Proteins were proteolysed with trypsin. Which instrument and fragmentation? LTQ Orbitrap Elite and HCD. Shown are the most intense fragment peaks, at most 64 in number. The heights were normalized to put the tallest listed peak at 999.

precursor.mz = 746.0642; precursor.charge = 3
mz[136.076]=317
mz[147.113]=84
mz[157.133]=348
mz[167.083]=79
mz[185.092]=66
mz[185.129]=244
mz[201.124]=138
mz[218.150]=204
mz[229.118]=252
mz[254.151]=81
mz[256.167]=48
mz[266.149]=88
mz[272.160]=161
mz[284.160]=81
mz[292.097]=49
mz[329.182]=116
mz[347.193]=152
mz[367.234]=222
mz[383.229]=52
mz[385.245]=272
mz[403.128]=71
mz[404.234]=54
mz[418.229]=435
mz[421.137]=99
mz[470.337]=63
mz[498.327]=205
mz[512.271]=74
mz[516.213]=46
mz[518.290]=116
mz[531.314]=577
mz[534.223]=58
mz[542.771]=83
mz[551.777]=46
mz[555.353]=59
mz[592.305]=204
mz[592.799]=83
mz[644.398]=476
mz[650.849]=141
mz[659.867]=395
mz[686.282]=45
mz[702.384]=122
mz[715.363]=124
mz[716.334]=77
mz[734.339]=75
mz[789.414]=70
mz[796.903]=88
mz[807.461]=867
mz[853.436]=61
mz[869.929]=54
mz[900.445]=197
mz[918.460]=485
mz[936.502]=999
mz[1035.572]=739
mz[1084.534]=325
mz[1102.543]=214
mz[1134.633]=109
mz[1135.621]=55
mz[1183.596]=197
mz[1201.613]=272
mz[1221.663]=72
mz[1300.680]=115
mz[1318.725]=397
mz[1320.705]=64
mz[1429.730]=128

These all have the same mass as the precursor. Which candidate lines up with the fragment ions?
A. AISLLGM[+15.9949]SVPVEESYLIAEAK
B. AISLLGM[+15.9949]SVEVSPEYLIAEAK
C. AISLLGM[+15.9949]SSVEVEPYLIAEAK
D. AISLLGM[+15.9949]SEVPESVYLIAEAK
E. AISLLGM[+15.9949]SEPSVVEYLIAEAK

Choice E, AISLLGM[+15.9949]SEPSVVEYLIAEAK. Compare the matched b and y ions: 18 for A, 19 for B, 17 for C, 20 for D and 28 for E.

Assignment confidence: very high, 99%
Ions assigned: 147.113 is y1, 218.150 is y2, 347.193 is y3, 418.229 is y4, 531.314 is y5, 644.398 is y6, 807.461 is y7, 404.234 is y7(2+), 936.502 is y8, 1035.572 is y9, 518.290 is y9(2+), 1134.633 is y10, 1221.663 is y11, 1318.725 is y12, 659.867 is y12(2+), 869.929 is y16(2+), 185.129 is b2, 272.160 is b3, 385.245 is b4, 498.327 is b5, 555.353 is b6, 702.384 is b7, 789.414 is b8, 918.460 is b9, 1102.543 is b11, 1201.613 is b12, 1300.680 is b13, 1429.730 is b14, 201.124 is y2-NH3, 329.182 is y3-H2O, 254.151 is b3-H2O, 367.234 is b4-H2O, 900.445 is b9-H2O, 1084.534 is b11-H2O, 1183.596 is b12-H2O, 157.133 is a2, 470.337 is a5, 167.083 is int(PS-H2O), 185.092 is int(PS), 229.118 is int(VE), 266.149 is int(PSV-H2O), 284.160 is int(PSV), 292.097 is int(GM[+15.9949]S), 383.229 is int(PSVV), 421.137 is int(GM[+15.9949]SE), 512.271 is int(PSVVE), 136.076 is imm Y